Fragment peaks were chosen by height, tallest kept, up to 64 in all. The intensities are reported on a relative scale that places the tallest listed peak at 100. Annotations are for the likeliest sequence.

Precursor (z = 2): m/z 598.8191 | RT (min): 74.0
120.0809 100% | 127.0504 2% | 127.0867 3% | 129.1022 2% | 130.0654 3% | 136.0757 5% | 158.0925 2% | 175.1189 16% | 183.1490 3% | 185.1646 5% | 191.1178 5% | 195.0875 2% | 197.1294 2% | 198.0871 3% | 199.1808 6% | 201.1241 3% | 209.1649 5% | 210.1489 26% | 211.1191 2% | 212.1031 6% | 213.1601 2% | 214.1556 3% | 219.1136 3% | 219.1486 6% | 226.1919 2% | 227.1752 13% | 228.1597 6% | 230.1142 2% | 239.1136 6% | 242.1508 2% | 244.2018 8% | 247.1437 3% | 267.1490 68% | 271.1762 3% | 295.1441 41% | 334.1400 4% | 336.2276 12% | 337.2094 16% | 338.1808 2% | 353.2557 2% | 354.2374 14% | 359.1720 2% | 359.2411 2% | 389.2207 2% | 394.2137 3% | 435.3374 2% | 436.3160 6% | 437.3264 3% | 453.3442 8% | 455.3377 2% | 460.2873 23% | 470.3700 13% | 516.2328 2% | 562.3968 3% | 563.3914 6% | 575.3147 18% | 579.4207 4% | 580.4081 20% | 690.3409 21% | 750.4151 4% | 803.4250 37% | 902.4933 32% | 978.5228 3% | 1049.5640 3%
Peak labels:
* 175.1189 = y(1)
* 359.2411 = y(3)
* 460.2873 = y(4)
* 575.3147 = y(5)
* 690.3409 = y(6)
* 803.4250 = y(7)
* 902.4933 = y(8)
* 1049.5640 = y(9)
* 295.1441 = b(2)
* 394.2137 = b(3)
* 158.0925 = y(1)-NH3
* 271.1762 = y(2)-NH3
* 267.1490 = a(2)
* 185.1646 = VL-CO internal
* 213.1601 = VL internal
* 219.1486 = FV-CO internal
* 247.1437 = FV internal
* 120.0809 = imm F
Hits:
1. FFVLDDTALR - very strong, 99%
Formula: C56H85N13O16
Theoretical neutral mass: 1195.6237 Da
Explained intensity: 60%
Backbone bonds with an ion: 8 of 9
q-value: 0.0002
Source protein: Catalase (PTSG_08456, F2UJR4)
Location: 22-31
Taxon: Salpingoeca rosetta
Order not shown by the fragments: A8-L9

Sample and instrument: The proteins had been digested by trypsin.